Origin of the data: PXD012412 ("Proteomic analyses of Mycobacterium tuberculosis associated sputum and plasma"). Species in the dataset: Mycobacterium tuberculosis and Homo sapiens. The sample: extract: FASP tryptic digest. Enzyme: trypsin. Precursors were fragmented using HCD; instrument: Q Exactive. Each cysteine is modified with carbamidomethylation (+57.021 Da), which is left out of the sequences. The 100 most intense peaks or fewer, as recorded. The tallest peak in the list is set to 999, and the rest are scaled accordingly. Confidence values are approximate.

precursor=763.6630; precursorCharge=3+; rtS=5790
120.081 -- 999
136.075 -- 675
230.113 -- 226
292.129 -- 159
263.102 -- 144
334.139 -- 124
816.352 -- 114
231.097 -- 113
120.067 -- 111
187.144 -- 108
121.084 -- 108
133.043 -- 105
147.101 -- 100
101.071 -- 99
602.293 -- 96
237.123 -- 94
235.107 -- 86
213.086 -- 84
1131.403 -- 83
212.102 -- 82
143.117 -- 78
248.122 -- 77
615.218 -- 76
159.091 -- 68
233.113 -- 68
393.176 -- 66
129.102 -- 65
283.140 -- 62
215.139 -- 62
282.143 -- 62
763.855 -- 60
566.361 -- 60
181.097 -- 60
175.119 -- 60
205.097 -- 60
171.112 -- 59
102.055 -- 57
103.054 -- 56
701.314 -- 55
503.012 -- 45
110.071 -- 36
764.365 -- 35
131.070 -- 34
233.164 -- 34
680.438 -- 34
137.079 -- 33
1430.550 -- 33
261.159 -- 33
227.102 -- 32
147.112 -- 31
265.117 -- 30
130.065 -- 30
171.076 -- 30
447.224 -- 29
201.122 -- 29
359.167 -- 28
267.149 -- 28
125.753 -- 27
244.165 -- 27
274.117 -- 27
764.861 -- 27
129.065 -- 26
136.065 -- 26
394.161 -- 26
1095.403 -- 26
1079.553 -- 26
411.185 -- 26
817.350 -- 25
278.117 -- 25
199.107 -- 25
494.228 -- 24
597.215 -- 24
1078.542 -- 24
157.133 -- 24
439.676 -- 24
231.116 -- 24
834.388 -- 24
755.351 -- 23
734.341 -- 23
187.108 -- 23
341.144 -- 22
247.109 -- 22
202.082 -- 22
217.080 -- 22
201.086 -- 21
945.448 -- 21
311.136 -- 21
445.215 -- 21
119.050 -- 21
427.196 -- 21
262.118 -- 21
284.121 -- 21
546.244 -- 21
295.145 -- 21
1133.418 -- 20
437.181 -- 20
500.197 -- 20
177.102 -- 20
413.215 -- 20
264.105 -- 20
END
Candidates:
1. FGSYCPTTCGIADFLSTYQT (90%)
Elemental formula: C101H145N23O34S2; Precursor error: -4.1 ppm; Matched intensity: 63%; Bonds covered: 8 of 19; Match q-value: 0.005; Species: Homo sapiens; Neutral mass: 2287.967 Da; Specificity: one end was not made by the enzyme
Explained peaks: 101.071 imm. Q; 102.055 y1-H2O; 120.067 y1; 120.081 imm. F; 121.084 imm. F M+1; 133.043 imm. C(cam); 136.075 imm. Y; 137.079 imm. Y M+1; 143.117 int. GI-CO; 171.112 int. GI; 177.102 a2; 181.097 int. PT-H2O; 199.107 int. PT; 201.122 int. LS; 205.097 b2; 230.113 y2-H2O; 231.097 y2-NH3; 231.116 y2-H2O M+1; 233.164 int. FL-CO; 235.107 int. DF-CO; 237.123 int. TY-CO; 248.122 y2; 261.159 int. FL; 263.102 int. DF; 264.105 int. DF M+1; 265.117 int. TY; 274.117 b3-H2O; 292.129 b3; 334.139 int. ADF; 393.176 y3-H2O; 394.161 y3-NH3; 411.185 y3; 437.181 b4-H2O; 447.224 int. IADF; 494.228 y4-H2O; 597.215 b5-H2O; 615.218 b5; 1131.403 b10; 1430.550 b13